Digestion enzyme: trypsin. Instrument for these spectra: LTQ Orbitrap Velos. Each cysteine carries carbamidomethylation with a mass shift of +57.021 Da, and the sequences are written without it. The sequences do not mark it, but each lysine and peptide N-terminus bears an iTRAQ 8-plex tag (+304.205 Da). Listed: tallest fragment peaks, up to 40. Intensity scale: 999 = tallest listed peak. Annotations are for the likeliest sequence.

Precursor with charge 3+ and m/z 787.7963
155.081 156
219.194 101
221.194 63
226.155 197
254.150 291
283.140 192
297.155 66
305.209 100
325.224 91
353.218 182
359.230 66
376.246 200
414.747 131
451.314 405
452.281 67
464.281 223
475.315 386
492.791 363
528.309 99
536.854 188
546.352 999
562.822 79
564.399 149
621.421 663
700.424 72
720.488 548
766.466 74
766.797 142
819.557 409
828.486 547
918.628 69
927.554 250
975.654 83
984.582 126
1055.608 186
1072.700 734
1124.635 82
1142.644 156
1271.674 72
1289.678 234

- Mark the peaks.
  - 155.081: int. PG
- 254.150: int. PGV
- 283.140: int. PGQ
- 305.209: intact tag
- 353.218: int. PGVV
- 376.246: b1
- 451.314: y1
- 475.315: b2
- 536.854: y8^2+
- 546.352: b3
- 564.399: y2
- 621.421: y3
- 700.424: b5
- 720.488: y4
- 766.466: prec-CH4SO^3+
- 766.797: prec-CH4SO^3+ isotope
- 819.557: y5
- 828.486: b6
- 918.628: y6
- 927.554: b7
- 975.654: y7
- 984.582: b8
- 1055.608: b9
- 1072.700: y8
- 1124.635: b10-H2O
- 1142.644: b10
- 1271.674: b11-H2O
- 1289.678: b11

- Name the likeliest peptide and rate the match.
  AVAPGQVGASM[Oxidation]PGVVVGLK
Match confidence: almost certain, 99%

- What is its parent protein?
  pyruvate carboxylase (PYC2, B7GA98), residues 1192 to 1210.